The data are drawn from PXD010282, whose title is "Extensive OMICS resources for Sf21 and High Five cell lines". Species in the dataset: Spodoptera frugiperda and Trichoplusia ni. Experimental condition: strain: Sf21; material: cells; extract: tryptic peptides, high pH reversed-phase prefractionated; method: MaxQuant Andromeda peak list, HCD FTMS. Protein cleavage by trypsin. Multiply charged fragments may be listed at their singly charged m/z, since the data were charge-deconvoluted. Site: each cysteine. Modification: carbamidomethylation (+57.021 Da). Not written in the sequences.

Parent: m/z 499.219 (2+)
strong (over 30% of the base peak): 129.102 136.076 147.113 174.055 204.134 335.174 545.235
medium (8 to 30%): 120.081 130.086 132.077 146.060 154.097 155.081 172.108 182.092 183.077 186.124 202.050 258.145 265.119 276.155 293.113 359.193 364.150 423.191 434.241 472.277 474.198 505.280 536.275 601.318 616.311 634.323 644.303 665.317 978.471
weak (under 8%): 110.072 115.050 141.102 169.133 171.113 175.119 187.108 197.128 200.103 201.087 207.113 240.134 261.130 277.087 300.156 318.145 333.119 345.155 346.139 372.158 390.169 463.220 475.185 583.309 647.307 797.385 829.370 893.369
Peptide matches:
  NW[Dioxidation]EIM[Oxidation]EK (35%)
Precursor neutral mass: 996.423 Da
Assigned peaks:
129.102 y1-H2O
130.086 y1-NH3
147.113 y1
258.145 y2-H2O
276.155 y2
333.119 b2
359.193 y3-CH4SO
423.191 y3
472.277 y4-CH4SO
536.275 y4
601.318 y5-CH4SO
647.307 y5-H2O
665.317 y5